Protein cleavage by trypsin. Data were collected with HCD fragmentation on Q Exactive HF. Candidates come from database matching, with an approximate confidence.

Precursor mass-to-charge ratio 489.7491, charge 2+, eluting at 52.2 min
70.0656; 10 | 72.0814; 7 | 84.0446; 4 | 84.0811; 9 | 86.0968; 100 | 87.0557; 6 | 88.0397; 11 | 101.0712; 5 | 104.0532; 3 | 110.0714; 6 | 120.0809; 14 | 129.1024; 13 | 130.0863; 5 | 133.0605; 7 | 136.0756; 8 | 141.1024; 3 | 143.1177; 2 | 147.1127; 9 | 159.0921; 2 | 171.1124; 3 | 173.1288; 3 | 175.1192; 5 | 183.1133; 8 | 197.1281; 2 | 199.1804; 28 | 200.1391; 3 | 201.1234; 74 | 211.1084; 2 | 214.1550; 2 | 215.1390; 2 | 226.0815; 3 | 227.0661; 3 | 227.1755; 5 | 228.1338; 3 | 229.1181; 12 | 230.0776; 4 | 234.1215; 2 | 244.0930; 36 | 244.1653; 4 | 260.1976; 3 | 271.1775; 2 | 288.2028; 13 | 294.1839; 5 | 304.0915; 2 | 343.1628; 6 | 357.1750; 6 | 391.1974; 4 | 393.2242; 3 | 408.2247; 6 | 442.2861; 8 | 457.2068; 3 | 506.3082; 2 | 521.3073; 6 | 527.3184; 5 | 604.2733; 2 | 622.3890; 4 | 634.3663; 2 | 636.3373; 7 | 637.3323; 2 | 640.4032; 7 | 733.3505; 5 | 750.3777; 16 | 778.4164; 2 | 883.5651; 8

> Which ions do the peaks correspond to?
{"y1 +K": 147.1127, "y2 +F": 294.1839, "y3 +N": 408.2247, "y4 +L": 521.3073, "y5 +D": 636.3373, "y6 +N": 750.3777, "b2 +DL": 229.1181, "b3 +N": 343.1628, "y1-18": 129.1024, "y1-17": 130.0863, "y3-17": 391.1974, "y6-17": 733.3505, "b2-18": 211.1084, "a1": 88.0397, "a2": 201.1234, "internal LN-28": 200.1391, "internal LN": 228.1338, "internal ND": 230.0776, "internal NDLN": 457.2068, "imm K-17": 84.0811, "imm L/I": 86.0968, "imm N": 87.0557, "imm F": 120.0809}

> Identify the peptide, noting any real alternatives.
DLNDLNFK (very high)

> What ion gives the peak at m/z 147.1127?
m/z 147.1127 corresponds to y1, i.e. the last residue (K), charge 1+.

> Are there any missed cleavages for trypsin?
No missed sites.

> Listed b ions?
b2 and b3.